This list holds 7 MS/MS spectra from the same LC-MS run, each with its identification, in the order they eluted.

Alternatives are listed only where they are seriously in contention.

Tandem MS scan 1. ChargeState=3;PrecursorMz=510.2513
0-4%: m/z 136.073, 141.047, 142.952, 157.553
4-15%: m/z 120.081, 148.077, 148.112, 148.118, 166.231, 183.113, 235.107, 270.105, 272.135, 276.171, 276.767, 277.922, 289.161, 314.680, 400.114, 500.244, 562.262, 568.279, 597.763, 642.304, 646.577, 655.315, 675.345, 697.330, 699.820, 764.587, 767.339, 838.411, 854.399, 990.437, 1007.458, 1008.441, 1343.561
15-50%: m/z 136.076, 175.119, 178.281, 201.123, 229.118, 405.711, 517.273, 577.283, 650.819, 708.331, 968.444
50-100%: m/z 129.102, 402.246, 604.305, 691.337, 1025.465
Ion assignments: 175.119 = y1 +R | 289.161 = y2 +N | 402.246 = y3 +L | 517.273 = y4 +D | 604.305 = y5 +S | 691.337 = y6 +S | 854.399 = y7 +Y | 968.444 = y8 +N | 1025.465 = y9 +G | 577.283 = y10++ +K | 650.819 = y11++ +F | 708.331 = y12++ +D | 229.118 = b2 +ID | 675.345 = b6 | 838.411 = b7 +Y | 272.135 = y2-NH3 | 500.244 = y4-NH3 | 1007.458 = y9-H2O | 1008.441 = y9-NH3 | 568.279 = y10-H2O++ | 642.304 = y11-NH3++ | 699.820 = y12-NH3++ | 201.123 = a2 | 276.171 = internal FK | 120.081 = immonium F | 136.076 = immonium Y
Peptide: IDFKGNYSSDLNR
Posterior probability: 0.99
Could also be: none close

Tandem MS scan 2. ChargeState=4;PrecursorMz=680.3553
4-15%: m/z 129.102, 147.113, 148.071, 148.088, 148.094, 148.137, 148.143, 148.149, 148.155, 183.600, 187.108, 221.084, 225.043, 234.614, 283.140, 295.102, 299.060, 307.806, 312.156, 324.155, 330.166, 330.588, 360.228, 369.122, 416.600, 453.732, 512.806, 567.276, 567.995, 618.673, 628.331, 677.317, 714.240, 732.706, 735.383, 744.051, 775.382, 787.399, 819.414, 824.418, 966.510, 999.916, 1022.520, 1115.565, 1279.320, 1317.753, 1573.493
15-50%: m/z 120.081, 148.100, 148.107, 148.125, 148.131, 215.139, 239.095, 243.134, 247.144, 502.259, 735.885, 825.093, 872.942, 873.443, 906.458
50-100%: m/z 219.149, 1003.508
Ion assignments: 147.113 = y1 +K | 567.276 = y5 | 906.458 = y8 +PEI | 453.732 = y8++ | 1003.508 = y9 +P | 502.259 = y9++ | 824.418 = y15++ | 872.942 = y16++ +P | 1022.520 = y19++ +NGK | 1115.565 = y21++ +SV | 744.051 = y21+++ | 247.144 = b2 +FV | 360.228 = b3 +L | 129.102 = y1-H2O | 219.149 = a2 | 187.108 = internal SV | 215.139 = internal LE-CO | 243.134 = internal LE | 312.156 = internal LES-H2O | 324.155 = internal PPE | 330.166 = internal LES | 628.331 = internal PVTSDK | 120.081 = immonium F | 873.443 = y16++ isotope
Peptide: FVLESVNGKPVTSDKNPPEISFGEK
Posterior probability: 0.90
Could also be: none close

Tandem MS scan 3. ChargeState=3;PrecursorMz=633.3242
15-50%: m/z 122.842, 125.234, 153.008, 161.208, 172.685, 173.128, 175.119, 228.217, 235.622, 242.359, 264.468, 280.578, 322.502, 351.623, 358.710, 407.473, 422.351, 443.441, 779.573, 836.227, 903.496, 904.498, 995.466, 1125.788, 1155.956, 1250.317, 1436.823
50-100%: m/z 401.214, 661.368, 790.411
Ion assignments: 175.119 = y1 +R | 401.214 = y3 +PE | 661.368 = y5 +FL | 790.411 = y6 +E | 903.496 = y7 +L | 995.466 = b9 | 904.498 = y7 isotope
Peptide: GWLHGTQSQLEFLPER
Posterior probability: 0.90
Could also be: none close

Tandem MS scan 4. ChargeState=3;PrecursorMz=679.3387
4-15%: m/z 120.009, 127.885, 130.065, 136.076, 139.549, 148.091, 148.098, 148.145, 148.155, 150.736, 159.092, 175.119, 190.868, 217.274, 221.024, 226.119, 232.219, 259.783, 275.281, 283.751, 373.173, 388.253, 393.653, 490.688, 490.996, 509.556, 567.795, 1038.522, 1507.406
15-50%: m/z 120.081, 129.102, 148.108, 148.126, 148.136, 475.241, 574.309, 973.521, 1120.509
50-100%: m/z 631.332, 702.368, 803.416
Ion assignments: 175.119 = y1 +R | 475.241 = y3 +NW | 574.309 = y4 +V | 631.332 = y5 +G | 702.368 = y6 +A | 803.416 = y7 +T | 973.521 = y9 +GL | 1120.509 = b10 | 120.081 = immonium F | 159.092 = immonium W
Peptide: SKQWEGAFEGLTAGVNWR
Posterior probability: 0.90
Could also be: none close

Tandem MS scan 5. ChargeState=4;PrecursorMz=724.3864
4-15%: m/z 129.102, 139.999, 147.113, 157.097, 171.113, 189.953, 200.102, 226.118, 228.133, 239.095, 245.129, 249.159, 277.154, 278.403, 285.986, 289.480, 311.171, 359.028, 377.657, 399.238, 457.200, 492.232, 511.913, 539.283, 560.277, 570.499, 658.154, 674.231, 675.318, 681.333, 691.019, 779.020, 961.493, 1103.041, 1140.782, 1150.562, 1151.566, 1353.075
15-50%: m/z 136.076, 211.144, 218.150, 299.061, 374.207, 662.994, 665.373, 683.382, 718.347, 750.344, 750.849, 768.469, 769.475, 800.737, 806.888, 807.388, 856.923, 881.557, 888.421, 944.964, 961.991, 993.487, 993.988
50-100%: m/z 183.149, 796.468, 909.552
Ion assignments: 147.113 = y1 +K | 218.150 = y2 +A | 539.283 = y5 +GTY | 1150.562 = y10 | 750.344 = y13++ +GYE | 806.888 = y14++ +I | 888.421 = y15++ +Y | 944.964 = y16++ +I | 993.487 = y17++ +P | 683.382 = b7 | 796.468 = b8 +L | 909.552 = b9 +I | 129.102 = y1-H2O | 718.347 = y13-CH4SO++ | 961.493 = y17-CH4SO++ | 665.373 = b7-H2O | 768.469 = a8 | 881.557 = a9 | 374.207 = internal PIY | 136.076 = immonium Y | 750.849 = y13++ isotope | 807.388 = y14++ isotope | 961.991 = y17-CH4SO++ isotope | 993.988 = y17++ isotope
Peptide: GGTRPITLIPIYIGYEHVM[Oxidation]EVGTYAK
Posterior probability: 0.90
Could also be: none close

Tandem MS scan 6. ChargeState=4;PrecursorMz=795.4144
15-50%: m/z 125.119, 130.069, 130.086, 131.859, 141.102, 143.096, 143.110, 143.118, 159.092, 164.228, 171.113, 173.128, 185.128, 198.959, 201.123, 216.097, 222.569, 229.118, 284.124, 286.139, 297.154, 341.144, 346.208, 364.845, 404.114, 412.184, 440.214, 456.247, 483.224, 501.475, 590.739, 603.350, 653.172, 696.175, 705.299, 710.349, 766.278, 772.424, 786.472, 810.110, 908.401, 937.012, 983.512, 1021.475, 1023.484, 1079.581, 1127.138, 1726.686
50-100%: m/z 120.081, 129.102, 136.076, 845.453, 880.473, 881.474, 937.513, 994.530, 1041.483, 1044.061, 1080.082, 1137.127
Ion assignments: 786.472 = y7 | 880.473 = y15++ | 937.012 = y16++ +L | 994.530 = y17++ +D | 1044.061 = y18++ +V | 1079.581 = y19++ +A | 201.123 = b2 +VT | 908.401 = b8 | 1021.475 = b9 +I | 129.102 = y1-H2O | 130.086 = y1-NH3 | 173.128 = a2 | 286.139 = internal AVD | 120.081 = immonium F | 136.076 = immonium Y | 937.513 = y16++ isotope
Peptide: VTSEEQYAIAVDLAFEFDHKVIVEQGIK
Posterior probability: 0.90
Could also be: none close

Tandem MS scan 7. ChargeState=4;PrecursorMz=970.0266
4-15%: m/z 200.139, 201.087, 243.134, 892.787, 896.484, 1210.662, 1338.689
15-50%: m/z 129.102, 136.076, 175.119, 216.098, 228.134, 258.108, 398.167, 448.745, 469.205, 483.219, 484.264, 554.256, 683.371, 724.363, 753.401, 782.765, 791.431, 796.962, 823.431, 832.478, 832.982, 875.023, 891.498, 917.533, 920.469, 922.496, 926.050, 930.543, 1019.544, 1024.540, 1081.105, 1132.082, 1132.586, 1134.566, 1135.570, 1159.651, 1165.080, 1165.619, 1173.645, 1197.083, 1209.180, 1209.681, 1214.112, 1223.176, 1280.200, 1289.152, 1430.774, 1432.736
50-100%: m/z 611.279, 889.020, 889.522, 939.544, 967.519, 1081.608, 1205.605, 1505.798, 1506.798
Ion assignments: 791.431 = y7 | 920.469 = y8 +E | 1019.544 = y9 +V | 1134.566 = y10 +D | 1205.605 = y11 +A | 1432.736 = y13 +NI | 796.962 = b14++ | 832.478 = b15++ +A | 889.020 = b16++ +I | 939.544 = b17++ +T | 1081.105 = b20++ +PGE | 1173.645 = b22++ +NA | 782.765 = b22+++ | 1223.176 = b23++ +V | 1280.200 = b24++ +N | 891.498 = b25+++ +I | 129.102 = y1-H2O | 930.543 = b17-H2O++ | 398.167 = internal PGEN | 469.205 = internal PGENA | 832.982 = b15++ isotope | 889.522 = b16++ isotope | 1081.608 = b20++ isotope | 1135.570 = y10 isotope
Peptide: LVNERPATTLRDLLAITPGENAVNIADVEPASELFK
Posterior probability: 0.90
Could also be: none close

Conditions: The origin of the sample is Escherichia coli. The sample: run type: fraction series; strain: K12; material: cells; treatment: photo-leucine labelling and in-cell UV crosslinking; dose: 0.75 mM photo-leucine; time: 22 h growth; medium: M9 minimal medium with 0.2% glucose; extract: membrane fraction, crosslinked peptides enriched by SCX and SEC; fraction: SCX18_SEC6. Proteins were cut into peptides with trypsin. The instrument used was Orbitrap Fusion Lumos.